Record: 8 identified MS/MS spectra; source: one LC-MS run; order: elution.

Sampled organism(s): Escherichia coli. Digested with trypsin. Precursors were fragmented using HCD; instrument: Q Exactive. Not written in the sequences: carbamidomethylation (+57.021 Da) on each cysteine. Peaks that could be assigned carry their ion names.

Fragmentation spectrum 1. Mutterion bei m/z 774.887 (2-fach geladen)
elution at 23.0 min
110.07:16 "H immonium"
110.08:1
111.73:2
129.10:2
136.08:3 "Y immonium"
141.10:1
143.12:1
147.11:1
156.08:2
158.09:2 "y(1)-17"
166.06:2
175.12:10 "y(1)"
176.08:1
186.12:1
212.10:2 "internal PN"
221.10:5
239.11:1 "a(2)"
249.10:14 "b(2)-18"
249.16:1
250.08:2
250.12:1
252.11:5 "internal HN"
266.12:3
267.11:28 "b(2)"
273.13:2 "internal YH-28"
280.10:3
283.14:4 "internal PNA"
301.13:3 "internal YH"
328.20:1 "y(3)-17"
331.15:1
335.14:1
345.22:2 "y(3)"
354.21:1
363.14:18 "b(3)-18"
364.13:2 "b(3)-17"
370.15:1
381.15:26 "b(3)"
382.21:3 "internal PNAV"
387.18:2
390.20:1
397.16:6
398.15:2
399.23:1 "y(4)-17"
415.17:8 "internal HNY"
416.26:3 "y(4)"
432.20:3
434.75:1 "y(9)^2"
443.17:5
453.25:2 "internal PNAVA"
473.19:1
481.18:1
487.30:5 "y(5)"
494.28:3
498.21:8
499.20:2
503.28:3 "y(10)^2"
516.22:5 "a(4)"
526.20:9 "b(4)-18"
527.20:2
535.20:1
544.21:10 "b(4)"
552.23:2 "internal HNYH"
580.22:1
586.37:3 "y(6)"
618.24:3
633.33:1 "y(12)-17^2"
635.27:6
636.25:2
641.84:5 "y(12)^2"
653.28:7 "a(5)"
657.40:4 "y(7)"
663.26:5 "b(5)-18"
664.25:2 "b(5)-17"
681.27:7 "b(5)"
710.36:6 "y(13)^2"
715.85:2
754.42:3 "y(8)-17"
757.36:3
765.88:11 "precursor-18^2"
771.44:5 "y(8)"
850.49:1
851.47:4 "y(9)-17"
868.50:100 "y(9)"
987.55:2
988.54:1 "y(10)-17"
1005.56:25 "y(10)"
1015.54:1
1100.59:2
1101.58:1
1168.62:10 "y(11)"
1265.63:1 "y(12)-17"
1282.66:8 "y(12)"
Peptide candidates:
1. EHNYHPNAVAAGLR | firm
Elemental formula: C67H101N23O20
Calculated monoisotopic mass: 1547.7593 Da
Protein: Catabolite repressor/activator (cra, P0ACP3)
Protein positions: 44-57

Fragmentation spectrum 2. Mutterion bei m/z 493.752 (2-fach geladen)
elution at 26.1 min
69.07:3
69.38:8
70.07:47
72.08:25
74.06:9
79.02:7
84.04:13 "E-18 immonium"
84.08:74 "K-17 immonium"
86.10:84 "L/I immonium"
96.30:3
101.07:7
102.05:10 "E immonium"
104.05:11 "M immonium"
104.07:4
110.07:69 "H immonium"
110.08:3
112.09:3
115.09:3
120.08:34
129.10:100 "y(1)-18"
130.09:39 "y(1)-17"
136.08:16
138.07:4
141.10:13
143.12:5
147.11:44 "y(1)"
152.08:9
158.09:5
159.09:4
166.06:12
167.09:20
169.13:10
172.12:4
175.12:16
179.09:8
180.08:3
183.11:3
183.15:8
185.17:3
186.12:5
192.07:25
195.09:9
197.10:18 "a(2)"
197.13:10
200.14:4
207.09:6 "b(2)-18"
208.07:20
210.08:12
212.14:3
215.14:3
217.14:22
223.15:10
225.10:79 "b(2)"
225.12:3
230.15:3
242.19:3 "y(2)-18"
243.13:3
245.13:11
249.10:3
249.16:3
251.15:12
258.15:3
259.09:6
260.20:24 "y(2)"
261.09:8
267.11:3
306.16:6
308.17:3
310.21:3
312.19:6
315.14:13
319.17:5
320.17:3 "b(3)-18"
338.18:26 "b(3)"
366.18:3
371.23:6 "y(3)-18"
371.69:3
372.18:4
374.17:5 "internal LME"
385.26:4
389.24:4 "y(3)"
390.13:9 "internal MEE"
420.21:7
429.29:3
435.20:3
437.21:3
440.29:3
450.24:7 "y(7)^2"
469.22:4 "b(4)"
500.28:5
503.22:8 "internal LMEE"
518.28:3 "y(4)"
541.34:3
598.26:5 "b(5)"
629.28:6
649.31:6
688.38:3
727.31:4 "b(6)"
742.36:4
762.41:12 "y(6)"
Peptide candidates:
1. SHLMEELK | firm
Elemental formula: C42H71N11O14S
Calculated monoisotopic mass: 985.4903 Da
Protein: Signal recognition particle receptor FtsY (ftsY, P10121)
Protein positions: 391-398

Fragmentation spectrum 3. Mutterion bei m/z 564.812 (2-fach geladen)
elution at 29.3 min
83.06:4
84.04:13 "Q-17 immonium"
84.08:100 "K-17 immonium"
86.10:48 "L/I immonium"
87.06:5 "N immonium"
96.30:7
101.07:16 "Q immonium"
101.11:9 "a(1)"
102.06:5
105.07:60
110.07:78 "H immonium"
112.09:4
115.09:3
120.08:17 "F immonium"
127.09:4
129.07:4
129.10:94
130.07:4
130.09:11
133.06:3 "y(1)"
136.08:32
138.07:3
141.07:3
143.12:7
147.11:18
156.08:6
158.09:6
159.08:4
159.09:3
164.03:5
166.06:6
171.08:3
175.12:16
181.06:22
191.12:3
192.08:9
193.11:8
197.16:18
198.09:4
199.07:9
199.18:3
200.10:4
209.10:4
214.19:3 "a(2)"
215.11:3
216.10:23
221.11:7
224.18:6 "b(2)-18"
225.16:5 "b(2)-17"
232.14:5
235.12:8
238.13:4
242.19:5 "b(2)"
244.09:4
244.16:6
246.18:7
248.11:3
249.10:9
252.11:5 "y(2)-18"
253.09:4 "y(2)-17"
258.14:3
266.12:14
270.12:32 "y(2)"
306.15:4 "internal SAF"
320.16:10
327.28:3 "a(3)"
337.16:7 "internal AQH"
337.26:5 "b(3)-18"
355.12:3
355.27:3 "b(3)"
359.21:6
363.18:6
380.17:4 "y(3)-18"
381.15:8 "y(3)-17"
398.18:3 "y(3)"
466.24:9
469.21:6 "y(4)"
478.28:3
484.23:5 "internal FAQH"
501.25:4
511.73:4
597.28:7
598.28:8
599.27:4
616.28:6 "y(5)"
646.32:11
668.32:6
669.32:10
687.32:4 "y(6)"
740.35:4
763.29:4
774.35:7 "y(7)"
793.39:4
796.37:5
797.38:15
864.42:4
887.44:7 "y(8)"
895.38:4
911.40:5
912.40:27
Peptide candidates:
1. KLLSAFAQHN | firm
Elemental formula: C51H81N15O14
Calculated monoisotopic mass: 1127.6087 Da
Protein: Isopentenyl-diphosphate Delta-isomerase (idi, Q8XD58)
Protein positions: 173-182

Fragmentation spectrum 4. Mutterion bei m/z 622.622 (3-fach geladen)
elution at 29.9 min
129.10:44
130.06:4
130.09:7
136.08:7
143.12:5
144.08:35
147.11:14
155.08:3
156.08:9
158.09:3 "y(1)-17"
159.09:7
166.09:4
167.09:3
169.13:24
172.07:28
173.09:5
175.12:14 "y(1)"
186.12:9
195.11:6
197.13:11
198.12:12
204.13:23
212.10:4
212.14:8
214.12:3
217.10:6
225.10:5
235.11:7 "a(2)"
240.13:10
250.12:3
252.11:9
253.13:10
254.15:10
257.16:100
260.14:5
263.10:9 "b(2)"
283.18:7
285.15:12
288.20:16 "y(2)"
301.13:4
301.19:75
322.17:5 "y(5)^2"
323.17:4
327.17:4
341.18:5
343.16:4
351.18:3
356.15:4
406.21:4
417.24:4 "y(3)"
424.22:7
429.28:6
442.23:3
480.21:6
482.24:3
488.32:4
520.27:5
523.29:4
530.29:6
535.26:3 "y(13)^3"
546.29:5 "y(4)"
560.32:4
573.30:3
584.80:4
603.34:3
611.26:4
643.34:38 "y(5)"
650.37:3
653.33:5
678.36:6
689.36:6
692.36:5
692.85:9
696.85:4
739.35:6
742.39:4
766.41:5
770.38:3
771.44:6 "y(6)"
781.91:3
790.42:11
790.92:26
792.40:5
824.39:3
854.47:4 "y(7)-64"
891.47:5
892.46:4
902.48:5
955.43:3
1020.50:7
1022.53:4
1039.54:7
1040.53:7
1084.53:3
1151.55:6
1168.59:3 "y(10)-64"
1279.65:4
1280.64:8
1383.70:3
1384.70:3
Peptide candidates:
1. FDFSHNEAM[+15.9949]KPEEIR | good
Elemental formula: C81H120N22O27S
Calculated monoisotopic mass: 1864.8414 Da
Protein: Alanine--tRNA ligase (alaS, Q8X3W8)
Protein positions: 596-610

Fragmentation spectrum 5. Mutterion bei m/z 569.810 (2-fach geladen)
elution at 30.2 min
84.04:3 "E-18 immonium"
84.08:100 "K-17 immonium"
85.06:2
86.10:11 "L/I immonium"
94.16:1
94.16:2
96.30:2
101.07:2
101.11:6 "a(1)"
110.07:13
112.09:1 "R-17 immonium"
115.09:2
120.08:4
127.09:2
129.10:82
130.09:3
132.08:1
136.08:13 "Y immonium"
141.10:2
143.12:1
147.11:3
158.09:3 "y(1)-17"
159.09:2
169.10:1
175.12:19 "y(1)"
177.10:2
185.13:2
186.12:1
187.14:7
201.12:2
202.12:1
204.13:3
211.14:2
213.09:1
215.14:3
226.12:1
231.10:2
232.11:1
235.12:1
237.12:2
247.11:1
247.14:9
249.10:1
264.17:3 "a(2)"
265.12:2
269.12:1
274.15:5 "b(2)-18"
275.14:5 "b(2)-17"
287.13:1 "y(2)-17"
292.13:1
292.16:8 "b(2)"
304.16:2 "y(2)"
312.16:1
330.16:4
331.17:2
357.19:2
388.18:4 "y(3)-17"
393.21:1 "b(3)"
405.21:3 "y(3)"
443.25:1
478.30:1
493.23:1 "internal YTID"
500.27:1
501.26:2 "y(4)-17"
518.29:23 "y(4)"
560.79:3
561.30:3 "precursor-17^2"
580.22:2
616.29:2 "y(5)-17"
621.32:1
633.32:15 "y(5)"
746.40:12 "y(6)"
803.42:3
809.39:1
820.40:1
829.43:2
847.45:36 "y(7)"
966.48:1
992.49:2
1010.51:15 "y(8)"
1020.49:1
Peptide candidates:
1. KYTIDLTER | firm
Elemental formula: C50H83N13O17
Calculated monoisotopic mass: 1137.6030 Da
Protein: Chaperone protein ClpB (clpB, P63285)
Protein positions: 163-171

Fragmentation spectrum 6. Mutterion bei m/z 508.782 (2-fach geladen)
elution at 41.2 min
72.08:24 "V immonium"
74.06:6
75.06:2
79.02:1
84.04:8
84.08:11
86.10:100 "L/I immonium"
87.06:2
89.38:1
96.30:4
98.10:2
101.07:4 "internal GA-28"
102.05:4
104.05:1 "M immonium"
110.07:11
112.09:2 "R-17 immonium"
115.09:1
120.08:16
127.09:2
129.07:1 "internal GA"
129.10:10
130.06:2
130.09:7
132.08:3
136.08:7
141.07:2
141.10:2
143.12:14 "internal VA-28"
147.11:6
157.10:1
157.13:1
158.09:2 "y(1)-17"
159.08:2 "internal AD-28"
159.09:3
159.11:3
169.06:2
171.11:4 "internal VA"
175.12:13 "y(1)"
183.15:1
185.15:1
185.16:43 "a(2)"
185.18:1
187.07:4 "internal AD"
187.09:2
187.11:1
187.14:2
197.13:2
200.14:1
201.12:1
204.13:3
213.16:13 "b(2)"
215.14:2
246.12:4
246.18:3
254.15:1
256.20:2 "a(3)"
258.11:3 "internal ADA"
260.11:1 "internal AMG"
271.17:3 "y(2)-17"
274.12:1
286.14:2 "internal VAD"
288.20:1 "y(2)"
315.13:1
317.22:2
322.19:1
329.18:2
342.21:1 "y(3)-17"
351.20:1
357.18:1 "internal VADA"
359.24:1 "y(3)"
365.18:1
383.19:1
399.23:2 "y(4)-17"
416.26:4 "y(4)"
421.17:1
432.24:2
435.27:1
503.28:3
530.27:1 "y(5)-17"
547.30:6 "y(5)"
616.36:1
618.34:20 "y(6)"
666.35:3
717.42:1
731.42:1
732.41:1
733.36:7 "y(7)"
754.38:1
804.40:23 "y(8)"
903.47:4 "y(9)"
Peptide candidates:
1. IVADAMGALR | firm
Elemental formula: C43H77N13O13S
Calculated monoisotopic mass: 1015.5485 Da
Protein: Aspartate--tRNA ligase (aspS, Q8XCI7)
Protein positions: 401-410

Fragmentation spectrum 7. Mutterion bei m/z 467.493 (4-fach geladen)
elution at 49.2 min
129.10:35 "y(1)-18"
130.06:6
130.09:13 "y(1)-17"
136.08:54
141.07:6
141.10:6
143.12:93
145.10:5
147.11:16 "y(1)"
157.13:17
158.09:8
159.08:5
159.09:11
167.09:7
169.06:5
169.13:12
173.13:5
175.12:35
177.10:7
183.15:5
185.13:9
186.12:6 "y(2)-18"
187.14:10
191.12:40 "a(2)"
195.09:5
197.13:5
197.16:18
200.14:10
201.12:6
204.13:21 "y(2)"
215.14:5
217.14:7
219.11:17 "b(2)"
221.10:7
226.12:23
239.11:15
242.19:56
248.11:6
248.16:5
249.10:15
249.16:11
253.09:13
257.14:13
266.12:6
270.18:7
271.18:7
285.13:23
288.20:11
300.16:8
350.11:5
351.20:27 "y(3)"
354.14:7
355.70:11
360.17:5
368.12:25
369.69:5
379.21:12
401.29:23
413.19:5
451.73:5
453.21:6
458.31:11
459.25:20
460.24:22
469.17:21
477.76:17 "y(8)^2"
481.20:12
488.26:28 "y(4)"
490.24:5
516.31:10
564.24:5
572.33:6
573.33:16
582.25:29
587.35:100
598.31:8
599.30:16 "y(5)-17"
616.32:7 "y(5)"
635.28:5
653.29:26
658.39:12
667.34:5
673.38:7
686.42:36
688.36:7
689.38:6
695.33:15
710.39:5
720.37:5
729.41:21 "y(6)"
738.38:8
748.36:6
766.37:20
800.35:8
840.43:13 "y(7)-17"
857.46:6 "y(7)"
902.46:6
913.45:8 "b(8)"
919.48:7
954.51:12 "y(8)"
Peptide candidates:
1. FALTHDDLPQLQHFGK | firm
Elemental formula: C86H127N23O24
Calculated monoisotopic mass: 1865.9424 Da
Protein: Pyridoxal phosphate phosphatase YbhA (ybhA, P21829)
Protein positions: 158-173

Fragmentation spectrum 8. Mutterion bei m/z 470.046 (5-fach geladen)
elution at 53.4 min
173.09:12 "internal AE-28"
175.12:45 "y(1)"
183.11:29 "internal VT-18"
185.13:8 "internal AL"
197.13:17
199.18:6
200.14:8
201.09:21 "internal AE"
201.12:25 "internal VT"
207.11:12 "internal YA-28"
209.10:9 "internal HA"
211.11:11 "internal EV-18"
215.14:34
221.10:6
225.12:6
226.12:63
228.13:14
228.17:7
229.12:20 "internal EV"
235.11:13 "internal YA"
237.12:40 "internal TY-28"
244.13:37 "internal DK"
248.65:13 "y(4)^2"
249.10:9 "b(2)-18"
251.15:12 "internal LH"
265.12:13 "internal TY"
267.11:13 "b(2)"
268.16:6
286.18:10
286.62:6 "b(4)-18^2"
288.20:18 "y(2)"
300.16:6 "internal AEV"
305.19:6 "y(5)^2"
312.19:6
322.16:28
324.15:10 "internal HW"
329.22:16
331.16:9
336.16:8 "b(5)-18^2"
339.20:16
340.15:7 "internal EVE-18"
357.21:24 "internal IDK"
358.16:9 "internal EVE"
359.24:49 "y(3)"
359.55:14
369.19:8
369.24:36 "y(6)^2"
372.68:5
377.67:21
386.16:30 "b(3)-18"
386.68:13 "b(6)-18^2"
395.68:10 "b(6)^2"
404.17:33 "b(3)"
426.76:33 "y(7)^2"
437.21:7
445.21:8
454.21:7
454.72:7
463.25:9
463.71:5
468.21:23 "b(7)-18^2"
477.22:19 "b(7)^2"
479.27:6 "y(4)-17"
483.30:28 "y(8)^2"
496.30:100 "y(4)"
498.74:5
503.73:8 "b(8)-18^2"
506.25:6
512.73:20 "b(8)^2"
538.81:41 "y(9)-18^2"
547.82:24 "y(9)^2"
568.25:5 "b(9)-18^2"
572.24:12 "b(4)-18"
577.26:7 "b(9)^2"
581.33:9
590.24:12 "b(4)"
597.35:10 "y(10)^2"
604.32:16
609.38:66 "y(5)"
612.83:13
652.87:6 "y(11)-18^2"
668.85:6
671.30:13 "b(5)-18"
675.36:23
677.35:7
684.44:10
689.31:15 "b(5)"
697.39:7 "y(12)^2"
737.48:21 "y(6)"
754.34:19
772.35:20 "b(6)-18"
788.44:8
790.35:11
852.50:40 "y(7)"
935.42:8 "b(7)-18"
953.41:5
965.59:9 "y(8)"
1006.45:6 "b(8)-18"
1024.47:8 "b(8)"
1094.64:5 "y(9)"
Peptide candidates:
1. EHHWVTYAEVEIDKLHALR | firm
Elemental formula: C107H160N30O30
Calculated monoisotopic mass: 2345.1917 Da
Protein: Dihydroneopterin triphosphate 2'-epimerase (folX, P0AC21)
Protein positions: 89-107